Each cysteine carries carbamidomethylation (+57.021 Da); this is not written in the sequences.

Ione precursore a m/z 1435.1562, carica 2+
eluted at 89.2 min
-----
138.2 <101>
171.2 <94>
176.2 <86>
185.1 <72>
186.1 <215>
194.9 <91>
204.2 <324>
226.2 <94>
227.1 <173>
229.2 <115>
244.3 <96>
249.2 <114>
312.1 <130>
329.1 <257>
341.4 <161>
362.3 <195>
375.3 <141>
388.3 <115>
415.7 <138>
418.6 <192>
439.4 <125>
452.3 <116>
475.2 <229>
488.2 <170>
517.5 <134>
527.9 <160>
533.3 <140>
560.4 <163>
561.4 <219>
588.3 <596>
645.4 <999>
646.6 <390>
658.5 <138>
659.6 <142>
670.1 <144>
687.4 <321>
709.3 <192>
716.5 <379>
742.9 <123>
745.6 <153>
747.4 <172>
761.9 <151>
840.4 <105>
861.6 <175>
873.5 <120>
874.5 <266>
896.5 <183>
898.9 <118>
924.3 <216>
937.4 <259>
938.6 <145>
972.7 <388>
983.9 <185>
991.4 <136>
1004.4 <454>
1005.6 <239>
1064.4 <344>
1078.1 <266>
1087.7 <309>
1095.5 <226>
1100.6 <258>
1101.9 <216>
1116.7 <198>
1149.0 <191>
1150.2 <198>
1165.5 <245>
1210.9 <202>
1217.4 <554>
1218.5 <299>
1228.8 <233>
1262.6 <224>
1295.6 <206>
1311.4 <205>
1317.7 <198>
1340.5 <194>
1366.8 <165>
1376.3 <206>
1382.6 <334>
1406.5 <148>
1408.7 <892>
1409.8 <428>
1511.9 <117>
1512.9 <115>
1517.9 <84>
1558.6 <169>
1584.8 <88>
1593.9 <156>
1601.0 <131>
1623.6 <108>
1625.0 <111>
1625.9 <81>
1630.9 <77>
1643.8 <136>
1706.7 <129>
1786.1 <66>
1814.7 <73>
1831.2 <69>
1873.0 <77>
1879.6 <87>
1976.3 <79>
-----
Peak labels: 362.3 is y4+, 645.4 is y6+ +PW, 716.5 is y7+ +A, 1004.4 is y9+ +CQ, 1311.4 is y11+ +CF, 1408.7 is y12+ +P, 1623.6 is y14+ +SQ, 475.2 is b5+, 588.3 is b6+ +I, 687.4 is b7+ +V, 873.5 is b8+ +W, 972.7 is b9+ +V, 329.1 is b3-H2O+, 1228.8 is b11-H2O+, 560.4 is a6+, 1409.8 is y12+ isotope
Likeliest peptide: AFQAGIVWVNCSQPCFCQAPWGGTK 99%
Modified residues: only the fixed ones; Chemical formula: C128H185N35O35S3; Calculated mass: 2868.2934 Da; Matched intensity: 30%; Bonds covered: 12 of 24; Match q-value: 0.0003; Stretches of unproven order: A1-G5, N10-C11, S12-Q13, C15-F16, C17-Q18, P20-W21, G22-K25

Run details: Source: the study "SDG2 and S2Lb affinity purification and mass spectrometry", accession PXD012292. Derived from Arabidopsis thaliana. Enzymatic digestion was performed using trypsin. The spectra were recorded on Orbitrap Fusion. Fragment tolerance: 0.5 m/z.